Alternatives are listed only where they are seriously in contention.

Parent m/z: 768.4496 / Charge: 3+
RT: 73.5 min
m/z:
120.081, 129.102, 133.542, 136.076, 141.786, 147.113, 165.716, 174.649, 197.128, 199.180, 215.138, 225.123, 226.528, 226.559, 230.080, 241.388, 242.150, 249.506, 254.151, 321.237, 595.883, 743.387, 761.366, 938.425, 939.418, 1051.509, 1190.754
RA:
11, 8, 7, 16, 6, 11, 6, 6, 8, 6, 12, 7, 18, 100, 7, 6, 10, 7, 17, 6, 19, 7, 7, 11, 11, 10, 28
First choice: GTLVSVGNASGAVPPVAPLKLVEK
ID confidence: 60%
Fragment assignments: y1-H2O = 129.10; y1 = 147.11; b3-H2O = 254.15; y11++ = 595.88; y11 = 1190.75

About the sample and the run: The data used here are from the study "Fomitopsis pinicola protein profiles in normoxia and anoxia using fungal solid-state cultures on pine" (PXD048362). Biological source: Fomitopsis pinicola. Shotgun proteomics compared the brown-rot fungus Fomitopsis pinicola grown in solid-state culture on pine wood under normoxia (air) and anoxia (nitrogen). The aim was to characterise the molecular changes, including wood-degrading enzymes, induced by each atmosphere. Proteins were subjected to digestion with trypsin. Measured on Orbitrap Exploris 480.